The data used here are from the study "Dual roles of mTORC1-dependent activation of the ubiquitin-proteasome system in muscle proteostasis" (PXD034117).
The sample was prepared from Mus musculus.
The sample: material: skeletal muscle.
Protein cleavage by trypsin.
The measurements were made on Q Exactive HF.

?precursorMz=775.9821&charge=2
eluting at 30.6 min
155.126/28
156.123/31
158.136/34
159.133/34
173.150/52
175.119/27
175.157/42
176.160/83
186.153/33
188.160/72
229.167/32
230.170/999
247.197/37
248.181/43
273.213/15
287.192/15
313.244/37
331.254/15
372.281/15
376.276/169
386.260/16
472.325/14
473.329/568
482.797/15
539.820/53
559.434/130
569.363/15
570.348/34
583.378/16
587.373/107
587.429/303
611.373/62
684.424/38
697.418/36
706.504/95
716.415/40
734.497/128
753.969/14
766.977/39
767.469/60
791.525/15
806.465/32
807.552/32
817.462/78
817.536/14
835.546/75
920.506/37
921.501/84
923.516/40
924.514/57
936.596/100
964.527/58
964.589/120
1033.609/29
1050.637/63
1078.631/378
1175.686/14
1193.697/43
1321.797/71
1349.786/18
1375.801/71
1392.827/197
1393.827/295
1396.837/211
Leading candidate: (tmt)-K(tmt)FTENPK(tmt)
How sure: 0.99
Mods: a TMT 6/10/11-plex tag on the N-terminus, a TMT 6/10/11-plex tag on K1 and a TMT 6/10/11-plex tag on K7
Chemical formula: C63[13C]12H122N13[15N]3O18
Precursor error: +3.9 ppm
Protein: Hydroxyacyl-coenzyme A dehydrogenase, mitochondrial (Hadh, Q61425)
Position in protein: 81-87
Organism: Mus musculus
Residues the ladder does not order: none
Peaks accounted for:
  230.170 intact tag
  376.276 y1+
  473.329 y2+
  482.797 b4++
  539.820 b5++
  559.434 a1+
  569.363 y3-H2O+
  570.348 y3-NH3+
  587.373 y3+
  587.429 b1+
  706.504 a2+
  716.415 y4+
  734.497 b2+
  766.977 p-H2O++
  767.469 p-NH3++
  807.552 a3+
  817.462 y5+
  817.536 b3-H2O+
  835.546 b3+
  936.596 a4+
  964.527 y6+
  964.589 b4+
  1050.637 a5+
  1078.631 b5+
  1175.686 b6+